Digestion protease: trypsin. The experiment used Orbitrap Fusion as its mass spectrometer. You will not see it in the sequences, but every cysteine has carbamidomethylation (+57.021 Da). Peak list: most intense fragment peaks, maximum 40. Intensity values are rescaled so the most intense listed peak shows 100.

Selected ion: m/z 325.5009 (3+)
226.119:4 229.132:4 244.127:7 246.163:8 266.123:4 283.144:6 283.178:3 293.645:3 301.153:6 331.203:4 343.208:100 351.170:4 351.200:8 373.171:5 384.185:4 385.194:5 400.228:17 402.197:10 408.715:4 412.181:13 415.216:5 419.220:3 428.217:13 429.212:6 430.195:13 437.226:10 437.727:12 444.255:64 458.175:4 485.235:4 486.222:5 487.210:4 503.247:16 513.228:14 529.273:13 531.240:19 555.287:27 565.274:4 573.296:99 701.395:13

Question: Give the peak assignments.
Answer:
229.13,y2-17
244.13,int DK
266.12,b5^2
343.21,y3
351.20,y6^2
373.17,int DKE
384.19,b4-18
402.20,b4
408.72,y7^2
428.22,y8-18^2
430.20,int GDKE
437.23,y8^2
444.26,y4
503.25,a5
513.23,b5-18
531.24,b5
555.29,y5-18
573.30,y5
701.40,y6

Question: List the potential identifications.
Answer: TGDKETPAR - very high, 99%